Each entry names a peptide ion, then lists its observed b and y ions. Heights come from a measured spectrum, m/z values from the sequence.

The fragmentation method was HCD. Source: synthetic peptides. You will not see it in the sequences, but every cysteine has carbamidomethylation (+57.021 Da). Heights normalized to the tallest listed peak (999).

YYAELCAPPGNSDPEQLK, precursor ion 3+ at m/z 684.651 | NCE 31
| 147.113 | 860 | <y1>
| 260.197 | 165 | <y2>
| 307.679 | 35 | <y5^2+>
| 327.134 | 405 | <b2>
| 388.255 | 225 | <y3>
| 398.171 | 233 | <b3>
| 465.730 | 66 | <y8^2+>
| 542.767 | 577 | <y10^2+>
| 591.293 | 955 | <y11^2+>
| 614.351 | 999 | <y5>
| 626.812 | 16 | <y12^2+>
| 640.298 | 299 | <b5>
| 729.378 | 190 | <y6>
| 763.369 | 21 | <y14^2+>
| 800.328 | 22 | <b6>
| 816.410 | 54 | <y7>
| 863.409 | 43 | <y16^2+>
| 871.365 | 207 | <b7>
| 930.453 | 160 | <y8>
| 944.941 | 48 | <y17^2+>
| 987.474 | 55 | <y9>
| 1084.527 | 597 | <y10>
| 1181.580 | 112 | <y11>
| 1323.567 | 22 | <b12>
| 1438.594 | 27 | <b13>

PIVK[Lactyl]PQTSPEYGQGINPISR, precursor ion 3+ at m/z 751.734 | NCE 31
| 175.119 | 999 | <y1>
| 211.144 | 260 | <b2>
| 255.668 | 50 | <b4^2+>
| 262.151 | 322 | <y2>
| 293.669 | 41 | <y5^2+>
| 310.213 | 169 | <b3>
| 368.224 | 78 | <b6^2+>
| 375.235 | 140 | <y3>
| 418.747 | 34 | <b7^2+>
| 442.751 | 46 | <y8^2+>
| 471.262 | 330 | <y9^2+>
| 472.288 | 700 | <y4>
| 510.329 | 848 | <b4>
| 510.790 | 80 | <b9^2+>
| 552.793 | 68 | <y10^2+>
| 586.331 | 772 | <y5>
| 607.381 | 42 | <b5>
| 665.841 | 155 | <y12^2+>
| 685.354 | 154 | <b12^2+>
| 699.415 | 248 | <y6>
| 735.440 | 184 | <b6>
| 749.383 | 44 | <b13^2+>
| 756.436 | 777 | <y7>
| 777.894 | 38 | <b14^2+>
| 834.436 | 77 | <b15^2+>
| 836.488 | 119 | <b7>
| 872.437 | 218 | <y16^2+>
| 884.495 | 503 | <y8>
| 923.520 | 401 | <b8>
| 941.516 | 945 | <y9>
| 1020.572 | 10 | <b9>
| 1078.571 | 64 | <y19^2+>
| 1104.580 | 361 | <y10>
| 1149.615 | 291 | <b10>
| 1233.622 | 155 | <y11>
| 1312.678 | 113 | <b11>
| 1330.675 | 154 | <y12>
| 1417.707 | 29 | <y13>
| 1518.755 | 11 | <y14>

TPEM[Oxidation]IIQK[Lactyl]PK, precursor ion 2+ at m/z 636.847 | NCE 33
| 147.113 | 999 | <y1>
| 199.108 | 174 | <b2>
| 244.166 | 388 | <y2>
| 328.150 | 95 | <b3>
| 444.282 | 179 | <y3>
| 475.186 | 97 | <b4>
| 572.340 | 163 | <y4>
| 586.323 | 501 | <y9^2+>
| 588.270 | 46 | <b5>
| 685.424 | 166 | <y5>
| 798.508 | 242 | <y6>
| 829.412 | 41 | <b7>
| 945.544 | 110 | <y7>
| 1074.586 | 132 | <y8>

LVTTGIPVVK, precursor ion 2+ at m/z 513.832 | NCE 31
| 147.113 | 207 | <y1>
| 213.160 | 999 | <b2>
| 246.181 | 76 | <y2>
| 278.197 | 4 | <y5^2+>
| 314.207 | 85 | <b3>
| 407.755 | 10 | <y8^2+>
| 415.255 | 8 | <b4>
| 442.302 | 402 | <y4>
| 457.289 | 6 | <y9^2+>
| 472.277 | 32 | <b5>
| 555.386 | 27 | <y5>
| 585.361 | 12 | <b6>
| 612.408 | 168 | <y6>
| 713.456 | 96 | <y7>
| 814.503 | 427 | <y8>
| 913.572 | 15 | <y9>

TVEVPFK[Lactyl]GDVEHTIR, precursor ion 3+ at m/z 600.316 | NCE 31
| 175.119 | 648 | <y1>
| 201.123 | 999 | <b2>
| 288.203 | 139 | <y2>
| 330.166 | 671 | <b3>
| 389.251 | 75 | <y3>
| 435.227 | 52 | <y7^2+>
| 437.239 | 121 | <b7^2+>
| 523.264 | 14 | <b9^2+>
| 526.310 | 84 | <y4>
| 563.796 | 126 | <y9^2+>
| 637.319 | 222 | <b11^2+>
| 637.330 | 222 | <y10^2+>
| 655.352 | 106 | <y5>
| 685.857 | 919 | <y11^2+>
| 735.391 | 14 | <y12^2+>
| 754.421 | 291 | <y6>
| 926.469 | 346 | <y8>
| 1126.585 | 192 | <y9>
| 1273.631 | 16 | <b11>
| 1273.654 | 16 | <y10>
| 1370.706 | 181 | <y11>

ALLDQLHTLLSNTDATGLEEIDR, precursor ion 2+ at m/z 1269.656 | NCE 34
| 175.119 | 999 | <y1>
| 185.128 | 150 | <b2>
| 403.230 | 108 | <y3>
| 413.239 | 135 | <b4>
| 532.273 | 346 | <y4>
| 541.298 | 128 | <b5>
| 654.382 | 155 | <b6>
| 791.441 | 186 | <b7>
| 892.489 | 164 | <b8>
| 1003.505 | 550 | <y9>
| 1333.623 | 225 | <y12>
| 1420.655 | 565 | <y13>
| 1533.739 | 254 | <y14>
| 1646.823 | 346 | <y15>
| 1747.871 | 332 | <y16>

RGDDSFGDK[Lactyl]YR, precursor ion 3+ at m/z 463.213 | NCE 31
| 175.119 | 253 | <y1>
| 214.130 | 38 | <b2>
| 269.653 | 47 | <y3^2+>
| 327.166 | 35 | <y4^2+>
| 329.157 | 75 | <b3>
| 338.182 | 244 | <y2>
| 355.677 | 41 | <y5^2+>
| 429.211 | 72 | <y6^2+>
| 444.184 | 482 | <b4>
| 525.728 | 16 | <b9^2+>
| 531.216 | 999 | <b5>
| 538.298 | 408 | <y3>
| 653.325 | 294 | <y4>
| 678.284 | 122 | <b6>
| 710.347 | 966 | <y5>
| 735.306 | 47 | <b7>
| 850.333 | 39 | <b8>
| 857.415 | 56 | <y6>
| 1050.449 | 12 | <b9>

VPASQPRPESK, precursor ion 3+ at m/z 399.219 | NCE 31
| 147.113 | 112 | <y1>
| 197.128 | 121 | <b2>
| 230.624 | 1 | <y4^2+>
| 234.145 | 417 | <y2>
| 355.198 | 4 | <b4>
| 357.201 | 42 | <y6^2+>
| 363.187 | 64 | <y3>
| 368.709 | 5 | <b7^2+>
| 421.230 | 47 | <y7^2+>
| 460.240 | 80 | <y4>
| 464.746 | 264 | <y8^2+>
| 481.756 | 6 | <b9^2+>
| 483.256 | 20 | <b5>
| 500.265 | 876 | <y9^2+>
| 548.791 | 999 | <y10^2+>
| 616.341 | 12 | <y5>
| 713.394 | 402 | <y6>
| 841.453 | 37 | <y7>
| 928.485 | 237 | <y8>
| 999.522 | 109 | <y9>

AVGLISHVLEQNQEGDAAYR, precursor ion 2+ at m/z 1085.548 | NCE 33
| 175.119 | 999 | <y1>
| 228.134 | 290 | <b3>
| 341.218 | 272 | <b4>
| 480.257 | 400 | <y4>
| 652.305 | 121 | <y6>
| 678.393 | 160 | <b7>
| 777.462 | 136 | <b8>
| 1393.634 | 346 | <y12>
| 1492.703 | 145 | <y13>
| 1629.762 | 238 | <y14>

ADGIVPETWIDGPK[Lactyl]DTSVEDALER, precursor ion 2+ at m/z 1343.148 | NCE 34
| 175.119 | 719 | <y1>
| 187.071 | 180 | <b2>
| 244.093 | 755 | <b3>
| 357.177 | 471 | <b4>
| 456.245 | 165 | <b5>
| 488.283 | 974 | <y4>
| 603.310 | 369 | <y5>
| 1019.500 | 830 | <y9>
| 1134.527 | 202 | <y10>
| 1488.718 | 999 | <y13>
| 1603.745 | 320 | <y14>

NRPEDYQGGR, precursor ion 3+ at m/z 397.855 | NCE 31
| 116.574 | 1 | <y2^2+>
| 145.085 | 8 | <y3^2+>
| 175.119 | 186 | <y1>
| 184.606 | 1 | <b3^2+>
| 209.114 | 28 | <y4^2+>
| 232.140 | 75 | <y2>
| 249.127 | 14 | <b4^2+>
| 271.151 | 238 | <b2>
| 289.162 | 934 | <y3>
| 290.646 | 23 | <y5^2+>
| 306.640 | 35 | <b5^2+>
| 368.204 | 10 | <b3>
| 388.172 | 26 | <b6^2+>
| 417.220 | 516 | <y4>
| 452.201 | 41 | <b7^2+>
| 461.207 | 33 | <y8^2+>
| 480.712 | 4 | <b8^2+>
| 497.247 | 114 | <b4>
| 509.223 | 2 | <b9^2+>
| 539.257 | 15 | <y9^2+>
| 580.284 | 67 | <y5>
| 612.274 | 999 | <b5>
| 695.311 | 39 | <y6>
| 775.337 | 198 | <b6>
| 824.353 | 14 | <y7>

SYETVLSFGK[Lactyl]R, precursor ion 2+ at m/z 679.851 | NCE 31
| 175.119 | 540 | <y1>
| 251.103 | 556 | <b2>
| 375.235 | 43 | <y2>
| 380.145 | 122 | <b3>
| 390.224 | 36 | <y6^2+>
| 432.257 | 242 | <y3>
| 481.193 | 59 | <b4>
| 579.325 | 290 | <y4>
| 666.357 | 778 | <y5>
| 693.345 | 32 | <b6>
| 779.441 | 999 | <y6>
| 878.509 | 283 | <y7>
| 927.446 | 15 | <b8>
| 979.557 | 412 | <y8>
| 1108.600 | 215 | <y9>
| 1184.583 | 17 | <b10>

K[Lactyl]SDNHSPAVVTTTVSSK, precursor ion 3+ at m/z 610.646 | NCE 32
| 147.113 | 329 | <y1>
| 210.626 | 22 | <y4^2+>
| 234.145 | 412 | <y2>
| 288.155 | 19 | <b2>
| 321.177 | 340 | <y3>
| 327.646 | 134 | <b5^2+>
| 371.162 | 252 | <b6^2+>
| 411.732 | 56 | <y8^2+>
| 419.688 | 161 | <b7^2+>
| 420.245 | 223 | <y4>
| 455.207 | 621 | <b8^2+>
| 504.741 | 268 | <b9^2+>
| 517.225 | 71 | <b4>
| 521.293 | 239 | <y5>
| 545.311 | 241 | <y11^2+>
| 554.275 | 48 | <b10^2+>
| 622.341 | 671 | <y6>
| 654.284 | 138 | <b5>
| 723.388 | 999 | <y7>
| 741.316 | 465 | <b6>
| 771.892 | 14 | <y15^2+>
| 822.457 | 803 | <y8>
| 909.406 | 568 | <b8>
| 921.525 | 199 | <y9>
| 992.562 | 35 | <y10>
| 1008.474 | 430 | <b9>
| 1089.615 | 216 | <y11>
| 1107.543 | 45 | <b10>
| 1176.647 | 24 | <y12>
| 1208.591 | 16 | <b11>
| 1309.638 | 7 | <b12>

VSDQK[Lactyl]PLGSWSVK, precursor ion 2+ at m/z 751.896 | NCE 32
| 147.113 | 154 | <y1>
| 187.108 | 116 | <b2>
| 246.181 | 56 | <y2>
| 302.135 | 32 | <b3>
| 333.213 | 105 | <y3>
| 364.185 | 8 | <b6^2+>
| 430.193 | 126 | <b4>
| 437.245 | 52 | <y8^2+>
| 519.293 | 69 | <y4>
| 537.303 | 57 | <y9^2+>
| 601.332 | 11 | <y10^2+>
| 606.325 | 56 | <y5>
| 629.309 | 17 | <b11^2+>
| 630.309 | 129 | <b5>
| 663.346 | 146 | <y6>
| 776.430 | 63 | <y7>
| 840.446 | 11 | <b7>
| 873.483 | 999 | <y8>
| 984.500 | 6 | <b9>
| 1073.599 | 92 | <y9>
| 1201.658 | 4 | <y10>
| 1257.611 | 8 | <b11>
| 1316.684 | 17 | <y11>
| 1403.717 | 7 | <y12>